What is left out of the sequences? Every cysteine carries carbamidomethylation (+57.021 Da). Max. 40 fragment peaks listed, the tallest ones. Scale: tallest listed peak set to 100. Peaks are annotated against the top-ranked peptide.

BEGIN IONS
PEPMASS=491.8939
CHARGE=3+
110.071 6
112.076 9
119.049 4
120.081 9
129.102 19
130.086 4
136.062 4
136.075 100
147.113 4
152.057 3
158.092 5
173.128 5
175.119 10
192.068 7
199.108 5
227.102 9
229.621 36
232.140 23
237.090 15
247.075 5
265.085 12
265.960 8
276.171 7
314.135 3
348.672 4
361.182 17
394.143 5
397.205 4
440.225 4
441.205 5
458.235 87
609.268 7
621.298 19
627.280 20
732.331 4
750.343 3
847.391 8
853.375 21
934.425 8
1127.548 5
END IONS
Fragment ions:
ion	m/z
y(1) +R	175.12
y(2) +G	232.14
y(3) +E	361.18
y(4) +P	458.24
y(4)^2	229.62
y(5) +Y	621.30
y(6) +E	750.34
y(7) +P	847.39
y(8) +S	934.43
b(2) +M(diox)T	265.09
b(5) +FKS	627.28
b(7) +PE	853.38
y(1)-NH3	158.09
y(4)-H2O	440.23
y(4)-NH3	441.21
y(6)-H2O	732.33
b(2)-H2O	247.08
b(3)-H2O	394.14
b(5)-H2O	609.27
a(2)	237.09
internal PE-CO	199.11
internal PE	227.10
internal FK	276.17
internal SPE	314.14
Imm-F	120.08
Imm-Y	136.08
Plausible peptides:
- M(diox)TFKSPEYPEGR, probability 90%
Molecular formula: C64H96N16O22S; Precursor mass error: -0.5 ppm; Share of listed intensity explained: 84%; Cleavages seen: 9 of 11; Protein match: Acetyl-CoA carboxylase 1 (ACACA, Q13085); Organism: Homo sapiens; Neutral mass: 1472.660 Da

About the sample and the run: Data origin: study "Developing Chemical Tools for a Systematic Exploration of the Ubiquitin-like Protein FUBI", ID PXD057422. In terms of species, the sample is from Homo sapiens. Conditions of this sample: strain: HEK293T; material: cell lysate pulldown; extract: neutravidin affinity pulldown. The protein sample was treated with trypsin for digestion. Note that the instrument was Orbitrap Exploris 480. Charge deconvolution was applied to those fragments whose charge was readable.